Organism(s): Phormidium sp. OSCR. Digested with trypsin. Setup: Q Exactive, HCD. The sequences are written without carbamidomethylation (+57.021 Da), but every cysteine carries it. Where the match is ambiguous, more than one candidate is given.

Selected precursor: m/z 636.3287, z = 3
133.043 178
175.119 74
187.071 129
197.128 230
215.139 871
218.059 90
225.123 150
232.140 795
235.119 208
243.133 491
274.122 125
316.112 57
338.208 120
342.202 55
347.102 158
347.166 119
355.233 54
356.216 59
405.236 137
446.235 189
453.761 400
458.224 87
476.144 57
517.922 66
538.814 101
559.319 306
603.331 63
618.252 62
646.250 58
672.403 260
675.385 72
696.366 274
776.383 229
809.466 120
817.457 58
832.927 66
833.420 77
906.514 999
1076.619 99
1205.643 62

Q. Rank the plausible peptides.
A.
  ELLCGEEGLPHLIVDGR (high)

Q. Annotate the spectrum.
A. 133.043 -> immonium C(cam) | 175.119 -> y1 | 187.071 -> GE internal | 215.139 -> a2 | 218.059 -> CG internal | 225.123 -> b2-18 | 232.140 -> y2 | 235.119 -> PH internal | 243.133 -> b2 | 274.122 -> LC internal | 316.112 -> GEE internal | 338.208 -> b3-18 | 347.102 -> CGE internal | 347.166 -> y3 | 356.216 -> b3 | 405.236 -> y7(2+) | 446.235 -> y4 | 453.761 -> y8(2+) | 476.144 -> CGEE internal | 517.922 -> y14(3+) | 538.814 -> y10(2+) | 559.319 -> y5 | 603.331 -> y11(2+) | 672.403 -> y6 | 675.385 -> PHLIVD internal | 696.366 -> y13(2+) | 776.383 -> y14(2+) | 809.466 -> y7 | 832.927 -> y15(2+) | 906.514 -> y8 | 1076.619 -> y10